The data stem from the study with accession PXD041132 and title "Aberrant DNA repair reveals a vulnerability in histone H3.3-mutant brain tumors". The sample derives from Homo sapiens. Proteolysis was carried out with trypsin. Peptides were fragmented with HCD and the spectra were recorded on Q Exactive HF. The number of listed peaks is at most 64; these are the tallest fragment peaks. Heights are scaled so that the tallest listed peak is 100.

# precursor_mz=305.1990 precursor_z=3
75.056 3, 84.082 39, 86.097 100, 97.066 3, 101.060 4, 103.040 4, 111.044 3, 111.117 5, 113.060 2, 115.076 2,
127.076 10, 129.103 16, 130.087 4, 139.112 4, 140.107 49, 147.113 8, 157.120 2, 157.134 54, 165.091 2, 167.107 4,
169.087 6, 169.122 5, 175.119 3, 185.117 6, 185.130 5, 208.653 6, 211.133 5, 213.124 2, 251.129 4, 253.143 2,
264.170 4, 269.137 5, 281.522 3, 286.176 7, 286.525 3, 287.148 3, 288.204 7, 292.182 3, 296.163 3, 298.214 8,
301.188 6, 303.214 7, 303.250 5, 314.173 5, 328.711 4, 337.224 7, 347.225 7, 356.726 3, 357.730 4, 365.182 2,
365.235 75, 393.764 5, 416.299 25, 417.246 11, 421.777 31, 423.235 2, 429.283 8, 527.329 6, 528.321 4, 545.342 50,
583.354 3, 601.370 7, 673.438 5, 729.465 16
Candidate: ALK(+56.03)EIRK
Confidence in the match: very likely, 90%
PTMs: propionylation on K3
Molecular formula: C41H76N12O11
Precursor mass error: -0.5 ppm
Explained intensity: 68%
Bond coverage: 6 of 6
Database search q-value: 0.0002
Organism: Homo sapiens
Peaks accounted for: imm. K-17 (84.08), imm. L/I (86.10), y_1-18 (129.10), y_1-17 (130.09), y_1 (147.11), a_2 (157.13), b_2 (185.13), y_3^2+ (208.65), y_4-18^2+ (264.17), y_6^3+ (281.52), int. K(+56.03)E-28 (286.18), int. K(+56.03)E-18 (296.16), int. LK(+56.03) (298.21), y_2 (303.21), int. K(+56.03)E (314.17), y_5-17^2+ (356.73), y_5^2+ (365.24), y_3 (416.30), y_6^2+ (421.78), y_4-18 (527.33), y_4-17 (528.32), y_4 (545.34), int. K(+56.03)EIR (583.35), y_5 (729.47)